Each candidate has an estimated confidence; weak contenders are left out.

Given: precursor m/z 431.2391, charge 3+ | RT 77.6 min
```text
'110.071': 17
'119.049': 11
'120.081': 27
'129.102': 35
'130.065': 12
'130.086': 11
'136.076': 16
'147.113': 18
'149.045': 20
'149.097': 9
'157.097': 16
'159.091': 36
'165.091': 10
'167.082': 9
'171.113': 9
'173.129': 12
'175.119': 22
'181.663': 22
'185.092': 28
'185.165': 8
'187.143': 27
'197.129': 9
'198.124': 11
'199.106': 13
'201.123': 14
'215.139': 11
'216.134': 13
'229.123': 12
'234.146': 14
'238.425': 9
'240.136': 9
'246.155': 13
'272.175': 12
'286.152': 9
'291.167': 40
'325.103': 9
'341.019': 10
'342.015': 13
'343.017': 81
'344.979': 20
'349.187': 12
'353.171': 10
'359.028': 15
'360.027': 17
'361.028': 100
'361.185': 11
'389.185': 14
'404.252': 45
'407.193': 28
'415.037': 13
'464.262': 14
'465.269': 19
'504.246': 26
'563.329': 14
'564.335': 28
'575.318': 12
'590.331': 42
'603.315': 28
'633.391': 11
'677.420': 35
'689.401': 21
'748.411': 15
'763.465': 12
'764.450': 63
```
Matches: {"KYDPVVWLGSK": 0.99}
Formula: C62H94N14O16; Cleavages seen: 8 of 10; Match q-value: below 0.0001; Species: Mycobacterium tuberculosis; Observed mass: 1290.695 Da
Matched peaks:
```text
'110.071': 17 ?
'119.049': 11 ?
'120.081': 27 ?
'129.102': 35 y1-H2O
'130.065': 12 ?
'130.086': 11 y1-NH3
'136.076': 16 Imm-Y
'147.113': 18 y1
'149.045': 20 ?
'149.097': 9 ?
'157.097': 16 ?
'159.091': 36 Imm-W
'165.091': 10 ?
'167.082': 9 ?
'171.113': 9 ?
'173.129': 12 ?
'175.119': 22 ?
'181.663': 22 ?
'185.092': 28 ?
'185.165': 8 ?
'187.143': 27 ?
'197.129': 9 ?
'198.124': 11 ?
'199.106': 13 ?
'201.123': 14 ?
'215.139': 11 ?
'216.134': 13 y2-H2O
'229.123': 12 ?
'234.146': 14 y2
'238.425': 9 ?
'240.136': 9 ?
'246.155': 13 ?
'272.175': 12 ?
'286.152': 9 ?
'291.167': 40 y3
'325.103': 9 ?
'341.019': 10 ?
'342.015': 13 ?
'343.017': 81 ?
'344.979': 20 ?
'349.187': 12 ?
'353.171': 10 ?
'359.028': 15 ?
'360.027': 17 ?
'361.028': 100 ?
'361.185': 11 ?
'389.185': 14 b3-H2O
'404.252': 45 y4
'407.193': 28 b3
'415.037': 13 ?
'464.262': 14 ?
'465.269': 19 ?
'504.246': 26 b4
'563.329': 14 ?
'564.335': 28 ?
'575.318': 12 a5
'590.331': 42 y5
'603.315': 28 b5
'633.391': 11 ?
'677.420': 35 ?
'689.401': 21 y6
'748.411': 15 ?
'763.465': 12 ?
'764.450': 63 ?
```

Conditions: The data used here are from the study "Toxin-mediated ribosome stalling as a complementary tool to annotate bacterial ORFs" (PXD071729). Taxonomy: Mycobacterium tuberculosis H37Rv. The digesting enzyme was trypsin. What were the spectra measured on? Orbitrap Eclipse.